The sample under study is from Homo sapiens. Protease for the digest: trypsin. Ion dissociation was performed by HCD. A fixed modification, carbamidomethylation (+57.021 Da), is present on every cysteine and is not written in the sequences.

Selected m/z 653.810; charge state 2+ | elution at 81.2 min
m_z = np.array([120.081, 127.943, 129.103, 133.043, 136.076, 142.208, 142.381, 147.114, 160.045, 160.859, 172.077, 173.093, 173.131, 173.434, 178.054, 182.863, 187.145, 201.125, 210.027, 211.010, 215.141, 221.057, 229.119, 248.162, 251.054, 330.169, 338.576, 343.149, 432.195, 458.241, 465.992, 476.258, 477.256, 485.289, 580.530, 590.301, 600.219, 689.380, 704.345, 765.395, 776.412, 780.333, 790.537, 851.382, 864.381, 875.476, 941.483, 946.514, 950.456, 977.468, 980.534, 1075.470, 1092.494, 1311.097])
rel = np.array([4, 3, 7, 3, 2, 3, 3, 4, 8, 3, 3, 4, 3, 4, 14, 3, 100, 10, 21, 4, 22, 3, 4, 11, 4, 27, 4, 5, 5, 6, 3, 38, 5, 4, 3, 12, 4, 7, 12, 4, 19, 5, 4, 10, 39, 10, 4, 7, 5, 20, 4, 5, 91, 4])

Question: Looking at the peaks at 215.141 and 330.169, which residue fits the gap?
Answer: Gap 115.028: aspartate (D), residue mass 115.027.

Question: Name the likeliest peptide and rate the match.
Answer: TIDLCNNPMTK
Certainty: 99%
Not ruled out: none in contention

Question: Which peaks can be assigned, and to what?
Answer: y1-H2O at 129.103; Imm-C(cam) at 133.043; y1 at 147.114; a2 at 187.145; internal ID-CO at 201.125; b2 at 215.141; internal ID at 229.119; y2 at 248.162; b3 at 330.169; internal NPM at 343.149; y4 at 476.258; y5 at 590.301; y6 at 704.345; y7 at 864.381; y8 at 977.468; y9-NH3 at 1075.470; y9 at 1092.494

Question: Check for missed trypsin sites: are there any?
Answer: None.

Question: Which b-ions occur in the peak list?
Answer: b2 and b3.

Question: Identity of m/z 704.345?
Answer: m/z 704.345 is y6: the last 6 residues (NNPMTK), charge 1+.

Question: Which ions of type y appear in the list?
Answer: y1, y2, y4, y5, y6, y7, y8 and y9.